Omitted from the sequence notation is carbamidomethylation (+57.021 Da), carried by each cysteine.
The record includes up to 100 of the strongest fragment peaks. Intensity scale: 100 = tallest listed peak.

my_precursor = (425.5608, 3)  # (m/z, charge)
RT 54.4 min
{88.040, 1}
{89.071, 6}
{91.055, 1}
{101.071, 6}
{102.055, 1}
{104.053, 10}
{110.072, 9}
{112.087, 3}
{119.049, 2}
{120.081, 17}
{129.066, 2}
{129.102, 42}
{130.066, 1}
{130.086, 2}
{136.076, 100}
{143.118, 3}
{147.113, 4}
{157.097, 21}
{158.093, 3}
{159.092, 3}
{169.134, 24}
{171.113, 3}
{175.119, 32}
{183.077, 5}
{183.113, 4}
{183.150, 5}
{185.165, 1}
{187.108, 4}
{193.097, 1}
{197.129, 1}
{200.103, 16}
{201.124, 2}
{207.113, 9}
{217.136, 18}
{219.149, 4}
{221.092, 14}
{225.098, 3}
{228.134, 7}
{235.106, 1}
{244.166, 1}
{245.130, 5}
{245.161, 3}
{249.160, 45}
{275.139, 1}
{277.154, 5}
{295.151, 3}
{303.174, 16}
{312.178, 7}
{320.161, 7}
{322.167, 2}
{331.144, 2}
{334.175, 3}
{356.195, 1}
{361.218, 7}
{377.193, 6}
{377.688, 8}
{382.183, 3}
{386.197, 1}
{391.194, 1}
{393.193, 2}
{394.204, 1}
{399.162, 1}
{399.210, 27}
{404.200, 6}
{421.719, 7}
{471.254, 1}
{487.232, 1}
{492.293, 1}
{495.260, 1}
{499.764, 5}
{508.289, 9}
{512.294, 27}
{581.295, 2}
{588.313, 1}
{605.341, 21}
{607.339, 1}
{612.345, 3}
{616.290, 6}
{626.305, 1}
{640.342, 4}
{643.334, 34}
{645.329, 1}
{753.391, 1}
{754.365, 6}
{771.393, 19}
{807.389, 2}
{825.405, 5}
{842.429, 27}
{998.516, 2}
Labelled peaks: 175.119 is y1, 312.178 is y2, 399.210 is y3, 512.294 is y4, 643.334 is y5, 322.167 is y5^2, 771.393 is y6, 386.197 is y6^2, 842.429 is y7, 421.719 is y7^2, 471.254 is y8^2, 998.516 is y9, 499.764 is y9^2, 581.295 is y10^2, 277.154 is b2, 334.175 is b3, 158.093 is y1-NH3, 295.151 is y2-NH3, 382.183 is y3-NH3, 626.305 is y5-NH3, 754.365 is y6-NH3, 377.193 is y6-H2O^2, 377.688 is y6-NH3^2, 825.405 is y7-NH3, 249.160 is a2, 129.102 is int(GV-CO), 143.118 is int(VA-CO), 157.097 is int(GV), 171.113 is int(VA), 183.113 is int(LS-H2O), 193.097 is int(YG-CO), 200.103 is int(AQ), 201.124 is int(LS), 217.136 is int(ML-CO), 221.092 is int(YG), 225.098 is int(SH), 228.134 is int(GVA), 245.130 is int(ML), 320.161 is int(YGV), 331.144 is int(AQM), 356.195 is int(GVAQ), 391.194 is int(YGVA), 101.071 is imm Q, 104.053 is imm M, 110.072 is imm H, 112.087 is imm R-NH3, 136.076 is imm Y
Interpretation: LYGVAQMLSHR (prob. 99%)
Modified residues: none
Mass error: +0.3 ppm
Backbone bonds with an ion: 10 of 10
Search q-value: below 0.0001
Protein match: argininosuccinate synthase (argG, Q1D261)
Location: 384-394
Organism: Myxococcus xanthus
Measured neutral mass: 1273.661 Da
Order not shown by the fragments: none

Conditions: The sample was prepared from Myxococcus xanthus DK 1622. Experimental condition: strain: DK1622 derivative. Protease: trypsin. Run on Q Exactive.